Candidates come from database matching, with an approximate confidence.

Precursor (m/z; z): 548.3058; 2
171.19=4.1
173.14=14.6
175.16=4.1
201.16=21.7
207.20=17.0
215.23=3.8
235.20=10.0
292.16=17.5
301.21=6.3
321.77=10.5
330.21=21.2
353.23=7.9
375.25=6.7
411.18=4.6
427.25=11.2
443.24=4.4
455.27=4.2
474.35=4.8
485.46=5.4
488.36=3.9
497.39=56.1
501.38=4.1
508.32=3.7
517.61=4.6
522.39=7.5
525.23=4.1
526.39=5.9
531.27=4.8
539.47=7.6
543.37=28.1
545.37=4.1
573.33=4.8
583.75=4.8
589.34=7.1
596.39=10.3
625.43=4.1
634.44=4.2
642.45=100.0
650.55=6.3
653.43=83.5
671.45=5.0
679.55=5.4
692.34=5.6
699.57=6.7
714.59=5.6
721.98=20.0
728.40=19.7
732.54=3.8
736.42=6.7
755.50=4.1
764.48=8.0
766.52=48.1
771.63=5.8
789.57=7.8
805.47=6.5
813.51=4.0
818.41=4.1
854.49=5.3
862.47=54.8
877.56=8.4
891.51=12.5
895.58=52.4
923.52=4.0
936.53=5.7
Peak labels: y3 +GPK 301.21, y5 +PV 497.39, y6 +V 596.39, y7 +G 653.43, y8 +L 766.52, y9 +E 895.58, b2 +AE 201.16, b3 +E 330.21, b4 +L 443.24, y9-H2O 877.56, a2 173.14
Peptide candidates: {"AEELGVPVGPK": "near certain"}
Formula: C49H82N12O16; Precursor mass error: -0.1 ppm; Explained intensity: 38%; Bonds covered: 6 of 10; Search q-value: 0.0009; Measured neutral mass: 1094.597 Da

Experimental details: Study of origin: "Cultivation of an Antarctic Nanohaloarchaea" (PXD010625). Sample conditions: run type: fraction series; organism: Candidatus Nanohaloarchaeum antarcticus with Halorubrum lacusprofundi (enrichment co-culture); material: cells (whole cell protein extract); extract: SDS-PAGE gel slice, in-gel trypsin digest; fraction: gel slice below 52 kDa. Proteolysis was carried out with trypsin. Measured on Orbitrap Fusion Lumos. Low-resolution MS/MS; allow 0.5 m/z on fragment masses.